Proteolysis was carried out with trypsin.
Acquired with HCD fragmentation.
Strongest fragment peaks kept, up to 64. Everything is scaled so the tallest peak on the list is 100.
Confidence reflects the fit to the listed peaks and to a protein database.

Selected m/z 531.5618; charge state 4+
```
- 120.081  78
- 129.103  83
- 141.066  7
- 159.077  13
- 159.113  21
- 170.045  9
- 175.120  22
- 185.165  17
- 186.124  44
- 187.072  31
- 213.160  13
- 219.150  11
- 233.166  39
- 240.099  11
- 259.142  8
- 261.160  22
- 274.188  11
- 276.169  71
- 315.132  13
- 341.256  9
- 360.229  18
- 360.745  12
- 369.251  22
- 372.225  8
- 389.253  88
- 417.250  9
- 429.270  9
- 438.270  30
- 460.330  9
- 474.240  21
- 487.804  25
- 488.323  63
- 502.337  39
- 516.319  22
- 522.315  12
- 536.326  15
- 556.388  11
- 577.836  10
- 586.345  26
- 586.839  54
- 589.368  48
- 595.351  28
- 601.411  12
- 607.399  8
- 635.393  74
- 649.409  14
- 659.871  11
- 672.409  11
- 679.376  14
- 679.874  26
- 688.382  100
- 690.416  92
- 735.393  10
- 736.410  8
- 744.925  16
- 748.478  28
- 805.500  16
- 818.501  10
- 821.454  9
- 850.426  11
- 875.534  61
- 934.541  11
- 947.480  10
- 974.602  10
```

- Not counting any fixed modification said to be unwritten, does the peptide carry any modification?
  Modifications to report: none.

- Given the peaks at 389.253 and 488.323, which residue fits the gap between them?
  They sit 99.070 apart, and that matches valine (V) (residue mass 99.068).

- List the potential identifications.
  1. FKLVFLGEQSVGKTSLITR, almost certain

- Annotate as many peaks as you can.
  175.120 (y1), 502.337 (y4), 589.368 (y5), 690.416 (y6), 875.534 (y8), 438.270 (y8(2+)), 974.602 (y9), 487.804 (y9(2+)), 595.351 (y11(2+)), 659.871 (y12(2+)), 688.382 (y13(2+)), 744.925 (y14(2+)), 276.169 (b2), 389.253 (b3), 488.323 (b4), 635.393 (b5), 748.478 (b6), 805.500 (b7), 934.541 (b8), 672.409 (y6-18), 522.315 (y10-18(2+)), 586.345 (y11-18(2+)), 586.839 (y11-17(2+)), 679.376 (y13-18(2+)), 679.874 (y13-17(2+)), 736.410 (y14-17(2+)), 259.142 (b2-17), 372.225 (b3-17), 186.124 (b3-18(2+)), 460.330 (a4), 607.399 (a5), 159.077 (internal GE-28), 185.165 (internal LV-28), 187.072 (internal GE), 213.160 (internal LV), 233.166 (internal FL-28), 261.160 (internal FL), 315.132 (internal GEQ), 341.256 (internal KLV), 360.229 (internal LVF), 417.250 (internal VFLG), 120.081 (immonium F)

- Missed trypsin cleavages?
  The missed-cleavage count is 2, with no cut after K2 and K13.

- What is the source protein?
  Ras-related protein Rab-6A (RAB6A, P20340), residues 14 to 32; the same sequence is also encoded elsewhere (other genes: 1).

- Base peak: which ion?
  For m/z 688.382, the assignment is y13(2+): the last 13 residues (GEQSVGKTSLITR), charge 2+.

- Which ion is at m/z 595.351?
  The peak at m/z 595.351 belongs to y11(2+), i.e. the last 11 residues (QSVGKTSLITR), charge 2+.